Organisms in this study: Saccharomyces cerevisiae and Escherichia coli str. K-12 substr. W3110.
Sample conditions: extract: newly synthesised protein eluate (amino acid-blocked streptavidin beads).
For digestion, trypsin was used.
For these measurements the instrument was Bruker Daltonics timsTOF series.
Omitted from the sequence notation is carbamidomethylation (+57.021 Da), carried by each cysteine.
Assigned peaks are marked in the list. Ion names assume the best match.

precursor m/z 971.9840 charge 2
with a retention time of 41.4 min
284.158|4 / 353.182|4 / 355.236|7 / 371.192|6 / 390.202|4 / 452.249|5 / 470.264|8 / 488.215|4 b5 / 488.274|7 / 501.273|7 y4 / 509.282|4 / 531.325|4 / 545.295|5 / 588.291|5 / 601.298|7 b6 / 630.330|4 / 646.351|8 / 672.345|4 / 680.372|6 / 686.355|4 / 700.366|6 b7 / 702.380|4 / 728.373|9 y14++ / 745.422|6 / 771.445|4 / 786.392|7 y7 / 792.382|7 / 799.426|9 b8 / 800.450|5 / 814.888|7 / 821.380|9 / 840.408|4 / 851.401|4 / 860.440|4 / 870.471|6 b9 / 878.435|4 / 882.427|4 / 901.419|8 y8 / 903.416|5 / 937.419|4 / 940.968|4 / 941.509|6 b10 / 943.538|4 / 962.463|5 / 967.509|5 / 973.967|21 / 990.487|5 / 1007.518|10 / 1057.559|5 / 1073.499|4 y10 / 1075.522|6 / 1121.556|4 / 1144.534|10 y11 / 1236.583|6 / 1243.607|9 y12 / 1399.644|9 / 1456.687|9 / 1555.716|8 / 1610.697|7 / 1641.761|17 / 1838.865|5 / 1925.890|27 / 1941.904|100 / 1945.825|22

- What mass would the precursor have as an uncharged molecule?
  From (m/z − 1.00728) × 2 we get 1941.953 Da.

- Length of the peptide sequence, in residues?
  The peptide is 19 residues long.

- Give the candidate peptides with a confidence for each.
    MDGAILVVAATDGPMPQTR - firm

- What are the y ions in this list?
  y4, y7, y8, y10, y11, y12 and y14.

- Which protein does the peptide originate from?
  Elongation factor Tu (tufA, P0A6N3, Escherichia coli), residues 99 to 117.

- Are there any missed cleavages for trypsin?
  The peptide contains none.